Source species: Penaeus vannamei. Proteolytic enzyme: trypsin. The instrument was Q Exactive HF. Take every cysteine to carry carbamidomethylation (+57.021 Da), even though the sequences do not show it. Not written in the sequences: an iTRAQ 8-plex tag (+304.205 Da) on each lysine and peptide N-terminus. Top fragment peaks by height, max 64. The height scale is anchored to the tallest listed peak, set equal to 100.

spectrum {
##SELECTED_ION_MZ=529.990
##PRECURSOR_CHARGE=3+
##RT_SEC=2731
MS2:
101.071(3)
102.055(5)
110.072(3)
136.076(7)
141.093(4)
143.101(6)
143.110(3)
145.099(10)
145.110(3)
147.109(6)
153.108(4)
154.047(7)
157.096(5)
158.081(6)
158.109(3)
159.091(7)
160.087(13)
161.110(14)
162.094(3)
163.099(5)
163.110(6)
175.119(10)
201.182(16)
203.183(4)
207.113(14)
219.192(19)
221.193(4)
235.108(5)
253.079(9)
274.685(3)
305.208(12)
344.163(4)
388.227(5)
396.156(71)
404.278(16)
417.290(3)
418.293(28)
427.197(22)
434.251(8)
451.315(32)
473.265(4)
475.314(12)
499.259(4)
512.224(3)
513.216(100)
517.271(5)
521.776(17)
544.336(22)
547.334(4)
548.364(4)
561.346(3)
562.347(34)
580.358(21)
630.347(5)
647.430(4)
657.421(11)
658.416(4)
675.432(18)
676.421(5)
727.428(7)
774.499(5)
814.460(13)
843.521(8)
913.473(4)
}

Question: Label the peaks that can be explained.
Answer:
102.055 immonium E
404.278 b1
451.315 y1
475.314 b2
544.336 b3-H2O
562.347 b3
580.358 y2
657.421 b4-H2O
675.432 b4
727.428 y3
774.499 b5
814.460 y4
843.521 b6-H2O

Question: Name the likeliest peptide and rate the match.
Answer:
  VASIVSFEK 99%

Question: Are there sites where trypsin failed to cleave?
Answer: None.

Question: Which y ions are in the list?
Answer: y1, y2, y3 and y4.

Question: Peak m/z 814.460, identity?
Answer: The peak at m/z 814.460 comes from y4, that is, the last 4 residues (SFEK), charge 1+.